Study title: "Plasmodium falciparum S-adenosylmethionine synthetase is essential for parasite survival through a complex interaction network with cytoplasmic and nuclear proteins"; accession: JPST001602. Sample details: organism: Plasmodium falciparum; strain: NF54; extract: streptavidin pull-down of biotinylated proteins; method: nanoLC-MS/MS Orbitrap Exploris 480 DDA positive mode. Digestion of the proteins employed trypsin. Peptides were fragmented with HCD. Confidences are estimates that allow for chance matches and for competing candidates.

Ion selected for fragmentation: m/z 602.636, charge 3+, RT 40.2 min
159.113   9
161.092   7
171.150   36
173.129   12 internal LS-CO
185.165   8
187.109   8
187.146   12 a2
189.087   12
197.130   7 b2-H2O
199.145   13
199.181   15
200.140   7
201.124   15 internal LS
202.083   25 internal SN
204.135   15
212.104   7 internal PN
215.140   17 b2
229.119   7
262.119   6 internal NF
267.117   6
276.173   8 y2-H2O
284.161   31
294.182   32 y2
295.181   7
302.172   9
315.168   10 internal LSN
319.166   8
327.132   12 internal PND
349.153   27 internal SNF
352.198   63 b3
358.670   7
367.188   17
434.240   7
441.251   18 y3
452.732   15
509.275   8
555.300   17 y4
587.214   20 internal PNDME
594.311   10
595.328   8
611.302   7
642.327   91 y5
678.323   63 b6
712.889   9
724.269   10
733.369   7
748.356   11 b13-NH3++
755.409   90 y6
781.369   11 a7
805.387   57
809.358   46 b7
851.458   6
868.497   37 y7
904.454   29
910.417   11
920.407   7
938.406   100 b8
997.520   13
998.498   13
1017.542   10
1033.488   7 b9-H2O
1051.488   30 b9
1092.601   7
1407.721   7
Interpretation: TLHPNDMEILSNFFK 99%
Elemental formula: C82H124N20O24S
Theoretical neutral mass: 1804.8818 Da
Share of listed intensity explained: 63%
Backbone bonds with an ion: 10 of 14
Order taken from the database: T1-L2, P4-D6, F14-K15